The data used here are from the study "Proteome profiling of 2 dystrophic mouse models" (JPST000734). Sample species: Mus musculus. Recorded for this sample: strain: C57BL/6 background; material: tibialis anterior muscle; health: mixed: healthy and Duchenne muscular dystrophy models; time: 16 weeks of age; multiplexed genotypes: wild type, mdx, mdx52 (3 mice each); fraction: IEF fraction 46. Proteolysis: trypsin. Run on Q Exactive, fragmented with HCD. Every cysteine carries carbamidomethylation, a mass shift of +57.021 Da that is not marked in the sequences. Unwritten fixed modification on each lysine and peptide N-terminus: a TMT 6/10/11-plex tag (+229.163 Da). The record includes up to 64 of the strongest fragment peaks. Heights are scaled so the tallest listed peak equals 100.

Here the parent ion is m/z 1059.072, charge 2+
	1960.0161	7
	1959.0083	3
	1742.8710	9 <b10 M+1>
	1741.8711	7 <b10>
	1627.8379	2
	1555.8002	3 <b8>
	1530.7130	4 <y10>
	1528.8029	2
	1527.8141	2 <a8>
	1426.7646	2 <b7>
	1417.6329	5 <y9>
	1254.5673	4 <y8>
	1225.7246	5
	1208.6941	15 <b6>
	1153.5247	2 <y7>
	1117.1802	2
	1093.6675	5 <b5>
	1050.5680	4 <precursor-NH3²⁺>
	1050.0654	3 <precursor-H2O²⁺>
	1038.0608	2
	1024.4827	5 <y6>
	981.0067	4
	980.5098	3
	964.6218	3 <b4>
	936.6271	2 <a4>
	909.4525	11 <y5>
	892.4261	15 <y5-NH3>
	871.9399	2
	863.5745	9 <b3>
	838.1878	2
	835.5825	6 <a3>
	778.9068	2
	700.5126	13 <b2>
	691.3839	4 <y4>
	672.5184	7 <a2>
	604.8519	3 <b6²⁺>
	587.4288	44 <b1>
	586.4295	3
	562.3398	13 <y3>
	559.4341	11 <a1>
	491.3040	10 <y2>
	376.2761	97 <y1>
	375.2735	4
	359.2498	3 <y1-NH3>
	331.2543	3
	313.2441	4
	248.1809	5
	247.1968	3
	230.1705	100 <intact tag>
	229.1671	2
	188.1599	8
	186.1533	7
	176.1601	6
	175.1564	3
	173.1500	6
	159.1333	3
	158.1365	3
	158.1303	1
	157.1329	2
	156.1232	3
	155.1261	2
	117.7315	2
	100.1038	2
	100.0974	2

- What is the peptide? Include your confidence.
  1) KLYTEDW(diox)EADK | 90%

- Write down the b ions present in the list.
  b1, b2, b3, b4, b5, b6, b7, b8 and b10.

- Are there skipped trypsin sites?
  It contains 1, located after K1.

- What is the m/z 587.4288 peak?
  The ion at m/z 587.4288 is b1, corresponding to the first residue (K), charge 1+.